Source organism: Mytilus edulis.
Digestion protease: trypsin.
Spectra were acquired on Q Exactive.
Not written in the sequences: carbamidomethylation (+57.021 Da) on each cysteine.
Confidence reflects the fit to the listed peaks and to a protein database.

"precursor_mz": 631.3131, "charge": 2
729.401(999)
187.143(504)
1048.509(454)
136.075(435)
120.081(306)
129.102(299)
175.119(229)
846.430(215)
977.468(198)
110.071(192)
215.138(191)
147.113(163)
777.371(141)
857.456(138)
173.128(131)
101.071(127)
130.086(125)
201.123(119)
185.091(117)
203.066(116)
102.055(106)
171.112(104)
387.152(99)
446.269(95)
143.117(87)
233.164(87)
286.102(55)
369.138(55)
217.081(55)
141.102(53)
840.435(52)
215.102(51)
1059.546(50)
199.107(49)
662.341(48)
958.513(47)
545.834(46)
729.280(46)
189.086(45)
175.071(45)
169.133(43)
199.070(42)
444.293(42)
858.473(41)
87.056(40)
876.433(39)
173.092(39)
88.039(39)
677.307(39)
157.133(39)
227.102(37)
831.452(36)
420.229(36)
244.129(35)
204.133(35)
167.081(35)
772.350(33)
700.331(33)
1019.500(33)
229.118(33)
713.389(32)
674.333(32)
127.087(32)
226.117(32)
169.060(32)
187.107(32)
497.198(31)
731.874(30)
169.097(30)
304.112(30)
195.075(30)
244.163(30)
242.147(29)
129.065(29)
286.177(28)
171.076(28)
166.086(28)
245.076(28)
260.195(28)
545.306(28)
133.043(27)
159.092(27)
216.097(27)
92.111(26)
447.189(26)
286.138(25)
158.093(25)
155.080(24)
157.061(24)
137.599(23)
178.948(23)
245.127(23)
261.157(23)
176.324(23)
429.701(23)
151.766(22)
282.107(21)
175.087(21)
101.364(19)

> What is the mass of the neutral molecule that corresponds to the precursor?
First m/z − 1.00728, then × 2: 1260.612 Da.

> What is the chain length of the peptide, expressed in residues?
11 amino acid residues.

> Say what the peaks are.
- 729.401: y6
- 175.119: y1
- 857.456: y7
- 101.071: imm Q
- 203.066: b2
- 387.152: b4-H2O
- 446.269: y4
- 286.102: b3-H2O
- 840.435: y7-NH3
- 1059.546: y9
- 958.513: y8
- 175.071: a2
- 88.039: imm D
- 420.229: y7-H2O 2+
- 304.112: b3
- 159.092: imm W
- 158.093: y1-NH3

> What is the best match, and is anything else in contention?
SDTTQPWSALR [almost certain]

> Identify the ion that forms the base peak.
m/z 729.401 is due to y6, that is, the last 6 residues (PWSALR), charge 1+.

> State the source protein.
Purple acid phosphatase (MEDL_45520, A0A8S3TMW7), residues 377 to 387.

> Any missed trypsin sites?
No site was missed.

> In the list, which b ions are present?
b2 and b3.